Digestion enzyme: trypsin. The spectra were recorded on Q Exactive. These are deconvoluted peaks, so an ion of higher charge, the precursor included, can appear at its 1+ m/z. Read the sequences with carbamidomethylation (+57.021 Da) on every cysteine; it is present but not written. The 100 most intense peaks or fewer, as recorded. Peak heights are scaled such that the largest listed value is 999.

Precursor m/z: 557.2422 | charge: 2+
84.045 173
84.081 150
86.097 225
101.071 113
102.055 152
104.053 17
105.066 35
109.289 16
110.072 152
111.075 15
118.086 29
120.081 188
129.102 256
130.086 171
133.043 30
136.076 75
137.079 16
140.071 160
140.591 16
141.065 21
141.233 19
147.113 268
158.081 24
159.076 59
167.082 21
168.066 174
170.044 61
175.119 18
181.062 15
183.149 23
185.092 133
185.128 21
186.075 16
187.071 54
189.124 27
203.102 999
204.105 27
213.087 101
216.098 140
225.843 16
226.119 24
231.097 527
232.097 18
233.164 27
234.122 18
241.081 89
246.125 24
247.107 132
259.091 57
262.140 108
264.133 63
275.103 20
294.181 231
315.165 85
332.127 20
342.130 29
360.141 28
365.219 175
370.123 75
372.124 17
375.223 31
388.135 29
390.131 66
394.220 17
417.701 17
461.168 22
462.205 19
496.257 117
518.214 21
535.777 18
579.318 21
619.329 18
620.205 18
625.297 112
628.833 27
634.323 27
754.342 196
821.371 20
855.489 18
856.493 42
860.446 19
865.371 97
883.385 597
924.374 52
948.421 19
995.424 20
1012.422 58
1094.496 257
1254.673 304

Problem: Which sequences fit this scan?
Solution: {"TEEEEMAFK": 0.99}

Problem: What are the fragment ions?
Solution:
84.045 imm. E-H2O
84.081 imm. K-NH3
102.055 imm. E
104.053 imm. M
120.081 imm. F
129.102 y1-H2O+
130.086 y1-NH3+
147.113 y1+
203.102 a2+
204.105 a2+ 13C
213.087 b2-H2O+
231.097 b2+
241.081 internal-EE-H2O
259.091 internal-EE
294.181 y2+
332.127 internal-EMA
342.130 b3-H2O+
360.141 b3+
365.219 y3+
370.123 internal-EEE-H2O
372.124 internal-EEM-H2O
388.135 internal-EEE
390.131 internal-EEM
461.168 internal-EEMA
496.257 y4+
625.297 y5+
754.342 y6+
865.371 y7-H2O+
883.385 y7+
1012.422 y8+